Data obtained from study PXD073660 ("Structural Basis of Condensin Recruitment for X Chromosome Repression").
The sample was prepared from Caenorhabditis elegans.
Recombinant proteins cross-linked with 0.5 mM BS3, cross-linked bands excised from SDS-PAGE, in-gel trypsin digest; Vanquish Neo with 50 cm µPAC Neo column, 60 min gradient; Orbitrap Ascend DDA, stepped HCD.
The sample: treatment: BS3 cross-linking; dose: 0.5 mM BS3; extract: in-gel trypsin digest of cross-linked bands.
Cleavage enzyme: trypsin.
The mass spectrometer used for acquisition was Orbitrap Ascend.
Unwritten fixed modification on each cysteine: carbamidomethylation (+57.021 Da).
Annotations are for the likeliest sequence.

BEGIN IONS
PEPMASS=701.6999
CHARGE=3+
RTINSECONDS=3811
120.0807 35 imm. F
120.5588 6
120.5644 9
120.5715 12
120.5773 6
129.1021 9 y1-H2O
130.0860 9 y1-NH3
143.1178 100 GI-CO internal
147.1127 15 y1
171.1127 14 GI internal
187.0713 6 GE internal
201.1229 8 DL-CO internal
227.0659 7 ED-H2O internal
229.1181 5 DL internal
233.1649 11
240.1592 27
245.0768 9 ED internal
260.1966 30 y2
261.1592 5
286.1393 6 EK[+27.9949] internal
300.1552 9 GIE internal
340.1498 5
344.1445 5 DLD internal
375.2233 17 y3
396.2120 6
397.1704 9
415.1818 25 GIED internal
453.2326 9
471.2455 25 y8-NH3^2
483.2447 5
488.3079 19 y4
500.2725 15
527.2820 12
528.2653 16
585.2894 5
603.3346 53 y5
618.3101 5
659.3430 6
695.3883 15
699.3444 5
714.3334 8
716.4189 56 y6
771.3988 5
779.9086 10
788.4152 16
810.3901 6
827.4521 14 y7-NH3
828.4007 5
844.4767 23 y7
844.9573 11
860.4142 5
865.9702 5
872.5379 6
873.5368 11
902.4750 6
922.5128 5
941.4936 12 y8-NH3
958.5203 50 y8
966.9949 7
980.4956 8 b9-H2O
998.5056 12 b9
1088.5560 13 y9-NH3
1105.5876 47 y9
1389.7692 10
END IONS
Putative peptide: KGIEDLGEK[+27.9949]FNQLDLDLK
Posterior probability: 75%
Also possible: K[+27.9949]GIEDLGEKFNQLDLDLK, 15%
The doubt is over which residue is modified.
Species: Caenorhabditis elegans